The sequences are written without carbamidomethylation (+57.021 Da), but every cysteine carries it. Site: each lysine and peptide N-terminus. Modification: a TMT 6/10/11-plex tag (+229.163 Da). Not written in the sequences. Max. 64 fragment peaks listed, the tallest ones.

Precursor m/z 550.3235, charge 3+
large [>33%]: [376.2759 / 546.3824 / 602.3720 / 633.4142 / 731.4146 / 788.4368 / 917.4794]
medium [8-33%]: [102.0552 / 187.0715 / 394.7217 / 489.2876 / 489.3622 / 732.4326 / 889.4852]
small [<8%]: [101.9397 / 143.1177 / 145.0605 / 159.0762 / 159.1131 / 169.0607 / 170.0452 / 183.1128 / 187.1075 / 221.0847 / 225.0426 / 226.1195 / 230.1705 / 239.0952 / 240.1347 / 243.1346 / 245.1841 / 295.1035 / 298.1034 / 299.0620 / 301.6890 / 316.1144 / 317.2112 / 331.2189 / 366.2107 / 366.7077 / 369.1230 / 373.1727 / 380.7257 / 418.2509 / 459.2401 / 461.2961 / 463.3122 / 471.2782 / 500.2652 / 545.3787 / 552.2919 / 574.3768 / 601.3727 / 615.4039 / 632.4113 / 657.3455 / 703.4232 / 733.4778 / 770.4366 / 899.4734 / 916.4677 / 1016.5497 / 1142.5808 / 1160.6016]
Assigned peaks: 376.2759 y1; 489.3622 y2; 245.1841 y2²⁺; 546.3824 y3; 633.4142 y4; 317.2112 y4²⁺; 331.2189 b1; 418.2509 b2; 489.2876 b3; 602.3720 b4; 731.4146 b5; 788.4368 b6; 917.4794 b7; 1016.5497 b8; 1160.6016 b10; 615.4039 y4-H2O; 471.2782 b3-H2O; 899.4734 b7-H2O; 1142.5808 b10-H2O; 461.2961 a3; 574.3768 a4; 703.4232 a5; 889.4852 a7; 145.0605 internal SG; 159.0762 internal SA; 159.1131 internal VS-CO; 169.0607 internal EG-H2O; 187.0715 internal EG; 187.1075 internal VS; 243.1346 internal LE; 298.1034 internal EGE-H2O; 316.1144 internal EGE; 373.1727 internal GEVS; 102.0552 Imm-E; 230.1705 cleaved tag
Ranking: {"TSALEGEVSGLK": 0.99}
Mods: only the fixed ones | Formula: C66[13C]8H127N15[15N]2O24 | Monoisotopic mass: 1647.9449 Da | Precursor error: +2.3 ppm | Explained intensity: 88% | Backbone bonds with an ion: 11 of 11 | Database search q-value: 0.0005 | Protein: Intraflagellar transport protein 81 (IFT81, Q68RJ5) | Location: 544-555 | Taxon: Chlamydomonas reinhardtii | Precursor neutral mass: 1647.949 Da | Order not fixed by the main ion series: none

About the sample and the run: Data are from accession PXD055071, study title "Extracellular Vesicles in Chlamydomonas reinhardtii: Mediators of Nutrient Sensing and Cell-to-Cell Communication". Derived from Chlamydomonas reinhardtii. The proteins underwent trypsin digestion. Spectra were acquired by HCD fragmentation; the instrument was Orbitrap Fusion.